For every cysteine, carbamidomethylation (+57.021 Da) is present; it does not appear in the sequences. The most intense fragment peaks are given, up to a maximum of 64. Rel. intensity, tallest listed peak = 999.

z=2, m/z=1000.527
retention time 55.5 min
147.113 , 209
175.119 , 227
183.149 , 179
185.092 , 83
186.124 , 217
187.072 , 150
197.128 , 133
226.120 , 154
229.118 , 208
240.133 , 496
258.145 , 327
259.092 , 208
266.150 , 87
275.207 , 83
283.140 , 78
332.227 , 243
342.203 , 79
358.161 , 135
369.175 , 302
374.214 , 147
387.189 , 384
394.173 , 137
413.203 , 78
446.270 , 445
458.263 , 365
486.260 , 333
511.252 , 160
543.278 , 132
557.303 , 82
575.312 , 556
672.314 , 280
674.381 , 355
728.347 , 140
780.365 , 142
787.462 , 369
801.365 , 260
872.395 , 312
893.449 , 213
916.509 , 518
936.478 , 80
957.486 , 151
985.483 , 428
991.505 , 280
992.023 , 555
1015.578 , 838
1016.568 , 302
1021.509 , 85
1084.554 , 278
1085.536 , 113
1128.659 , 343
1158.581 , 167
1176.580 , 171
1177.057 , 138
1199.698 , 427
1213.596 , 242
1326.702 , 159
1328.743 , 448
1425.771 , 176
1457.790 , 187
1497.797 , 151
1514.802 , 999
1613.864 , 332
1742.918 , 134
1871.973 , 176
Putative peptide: KEEVGEEAIVELVENGKK (confidence 99%)
Modifications: none
Elemental formula: C86H146N22O32
Monoisotopic mass: 1999.0474 Da
Share of listed intensity explained: 80%
Matched peaks:
147.113 , 209 (y1)
175.119 , 227 (?)
183.149 , 179 (?)
185.092 , 83 (?)
186.124 , 217 (internal-GK)
187.072 , 150 (internal-GE)
197.128 , 133 (?)
226.120 , 154 (?)
229.118 , 208 (internal-EV)
240.133 , 496 (b2-18)
258.145 , 327 (b2)
259.092 , 208 (internal-EE)
266.150 , 87 (?)
275.207 , 83 (y2)
283.140 , 78 (?)
332.227 , 243 (y3)
342.203 , 79 (internal-IVE)
358.161 , 135 (internal-EEV)
369.175 , 302 (b3-18)
374.214 , 147 (?)
387.189 , 384 (b3)
394.173 , 137 (?)
413.203 , 78 (?)
446.270 , 445 (y4)
458.263 , 365 (a4)
486.260 , 333 (b4)
511.252 , 160 (?)
543.278 , 132 (b5)
557.303 , 82 (y5-18)
575.312 , 556 (y5)
672.314 , 280 (b6)
674.381 , 355 (y6)
728.347 , 140 (?)
780.365 , 142 (?)
787.462 , 369 (y7)
801.365 , 260 (b7)
872.395 , 312 (b8)
893.449 , 213 (?)
916.509 , 518 (y8)
936.478 , 80 (y17^2)
957.486 , 151 (a9)
985.483 , 428 (b9)
991.505 , 280 (?)
992.023 , 555 (precursor-17^2)
1015.578 , 838 (y9)
1016.568 , 302 (?)
1021.509 , 85 (?)
1084.554 , 278 (b10)
1085.536 , 113 (?)
1128.659 , 343 (y10)
1158.581 , 167 (?)
1176.580 , 171 (?)
1177.057 , 138 (?)
1199.698 , 427 (y11)
1213.596 , 242 (b11)
1326.702 , 159 (b12)
1328.743 , 448 (y12)
1425.771 , 176 (b13)
1457.790 , 187 (y13)
1497.797 , 151 (y14-17)
1514.802 , 999 (y14)
1613.864 , 332 (y15)
1742.918 , 134 (y16)
1871.973 , 176 (y17)

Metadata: Organism(s): Homo sapiens. Experimental condition: clinical group: rheumatoid arthritis; material: CD19+ B cells; treatment: tocilizumab; time: 4 months; method: LC-MS/MS Q Exactive. Fragmentation was carried out by HCD.